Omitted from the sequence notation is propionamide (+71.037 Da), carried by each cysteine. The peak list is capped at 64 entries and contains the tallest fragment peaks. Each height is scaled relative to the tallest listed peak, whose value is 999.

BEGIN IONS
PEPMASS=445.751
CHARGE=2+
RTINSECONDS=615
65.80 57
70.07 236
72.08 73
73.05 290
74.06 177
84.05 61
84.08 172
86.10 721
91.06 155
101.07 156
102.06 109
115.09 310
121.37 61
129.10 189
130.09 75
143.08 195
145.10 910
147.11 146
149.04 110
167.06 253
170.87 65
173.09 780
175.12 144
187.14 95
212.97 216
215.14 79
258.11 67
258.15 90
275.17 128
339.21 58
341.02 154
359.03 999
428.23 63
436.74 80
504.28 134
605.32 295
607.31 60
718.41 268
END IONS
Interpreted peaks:
147.11 y1
275.17 y2
504.28 y4
605.32 y5
718.41 y6
173.09 b2
129.10 y1-H2O
130.09 y1-NH3
258.15 y2-NH3
74.06 a1
145.10 a2
187.14 int LT-CO
215.14 int LT
84.05 Imm-Q-NH3
84.08 Imm-K-NH3
86.10 Imm-L/I
101.07 Imm-Q
Leading candidate: TALTTQQK, probability 0.99
Modifications: none
Monoisotopic mass: 889.4869 Da
Explained intensity: 54%
Backbone bonds with an ion: 5 of 7
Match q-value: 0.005
Observed mass: 889.487 Da
Cleavage: one end was not made by the enzyme

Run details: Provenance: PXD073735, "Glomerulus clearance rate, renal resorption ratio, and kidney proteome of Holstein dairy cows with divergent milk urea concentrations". Sampled organism(s): Bos taurus. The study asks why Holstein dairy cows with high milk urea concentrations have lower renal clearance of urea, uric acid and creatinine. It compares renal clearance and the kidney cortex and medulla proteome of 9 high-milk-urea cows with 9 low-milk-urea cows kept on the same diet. Sample details: strain: German Holstein; material: kidney cortex and medulla; medium: total mixed ration, 15% crude protein. Digest: trypsin. Instrument = Q Exactive HF.